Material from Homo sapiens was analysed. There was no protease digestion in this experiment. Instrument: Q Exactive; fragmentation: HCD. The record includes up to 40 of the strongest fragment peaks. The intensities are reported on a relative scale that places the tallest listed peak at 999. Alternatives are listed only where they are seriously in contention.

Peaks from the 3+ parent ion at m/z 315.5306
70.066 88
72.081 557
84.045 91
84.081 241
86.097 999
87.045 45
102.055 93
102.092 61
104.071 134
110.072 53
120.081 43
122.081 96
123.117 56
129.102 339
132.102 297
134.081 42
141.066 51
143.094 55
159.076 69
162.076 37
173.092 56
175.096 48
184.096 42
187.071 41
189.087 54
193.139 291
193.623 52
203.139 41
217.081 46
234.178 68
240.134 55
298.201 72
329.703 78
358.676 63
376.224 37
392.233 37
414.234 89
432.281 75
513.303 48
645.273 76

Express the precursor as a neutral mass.
From (m/z − 1.00728) × 3 we get 943.570 Da.

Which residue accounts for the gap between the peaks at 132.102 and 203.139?
With a residue mass of 71.037, alanine (A) matches the gap of 71.037.

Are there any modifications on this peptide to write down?
No, nothing to report.

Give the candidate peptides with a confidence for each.
GEKVVKTAL (prob. 0.99)

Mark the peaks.
86.097 Imm-L/I; 72.081 Imm-V; 132.102 y1; 84.081 Imm-K-17; 102.055 Imm-E; 84.045 Imm-E-18; 414.234 b4; 432.281 y4; 159.076 a2; 173.092 internal TA; 513.303 b5; 187.071 b2; 203.139 y2

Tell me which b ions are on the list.
b2, b4 and b5.

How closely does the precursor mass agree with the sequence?
Theoretical m/z 315.5307; mass error -0.3 ppm.

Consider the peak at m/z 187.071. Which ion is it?
Ion b2 is the peak at m/z 187.071: the first 2 residues (GE), charge 1+.